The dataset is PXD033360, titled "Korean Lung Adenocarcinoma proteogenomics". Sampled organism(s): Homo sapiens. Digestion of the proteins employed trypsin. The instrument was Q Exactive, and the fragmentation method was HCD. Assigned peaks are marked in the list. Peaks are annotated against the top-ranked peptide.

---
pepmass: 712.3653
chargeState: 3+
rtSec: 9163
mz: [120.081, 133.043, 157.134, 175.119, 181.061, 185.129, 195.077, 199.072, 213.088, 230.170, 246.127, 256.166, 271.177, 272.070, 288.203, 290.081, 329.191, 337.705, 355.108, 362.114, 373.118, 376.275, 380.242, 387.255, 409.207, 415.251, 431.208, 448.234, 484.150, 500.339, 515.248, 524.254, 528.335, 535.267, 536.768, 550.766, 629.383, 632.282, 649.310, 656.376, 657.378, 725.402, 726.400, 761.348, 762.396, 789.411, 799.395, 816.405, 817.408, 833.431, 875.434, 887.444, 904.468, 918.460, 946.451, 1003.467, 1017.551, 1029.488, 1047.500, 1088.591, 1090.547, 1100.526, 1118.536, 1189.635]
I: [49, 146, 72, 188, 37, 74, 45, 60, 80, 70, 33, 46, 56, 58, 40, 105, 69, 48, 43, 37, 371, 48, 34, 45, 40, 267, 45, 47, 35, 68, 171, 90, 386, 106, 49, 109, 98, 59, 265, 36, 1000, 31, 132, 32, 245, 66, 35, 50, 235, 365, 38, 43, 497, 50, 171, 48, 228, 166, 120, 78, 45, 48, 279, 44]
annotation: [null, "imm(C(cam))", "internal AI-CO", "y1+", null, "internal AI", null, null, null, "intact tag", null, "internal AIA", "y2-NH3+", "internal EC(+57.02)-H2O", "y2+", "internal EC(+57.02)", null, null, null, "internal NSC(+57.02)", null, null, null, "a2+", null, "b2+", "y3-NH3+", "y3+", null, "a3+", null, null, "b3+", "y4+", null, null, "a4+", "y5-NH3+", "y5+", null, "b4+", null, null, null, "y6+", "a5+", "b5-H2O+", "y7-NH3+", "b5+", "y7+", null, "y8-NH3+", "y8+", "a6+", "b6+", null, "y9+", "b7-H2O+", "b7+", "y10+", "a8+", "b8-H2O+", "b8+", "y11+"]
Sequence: (+229.16)-GQLEC(+57.02)ETAIAALNSC(+57.02)LR (high)
Modified residues: a TMT 6/10/11-plex tag on the N-terminus, carbamidomethylation on C5 and carbamidomethylation on C15 | Calculated monoisotopic mass: 2134.0714 Da | Precursor error: +1.3 ppm | Intensity explained: 78% | Cleavages seen: 15 of 16 | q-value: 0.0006 | Source protein: Talin-1 (TLN1, Q9Y490) | Position in protein: 1657-1673 | Species: Homo sapiens | Peptide ends: one end was not made by the enzyme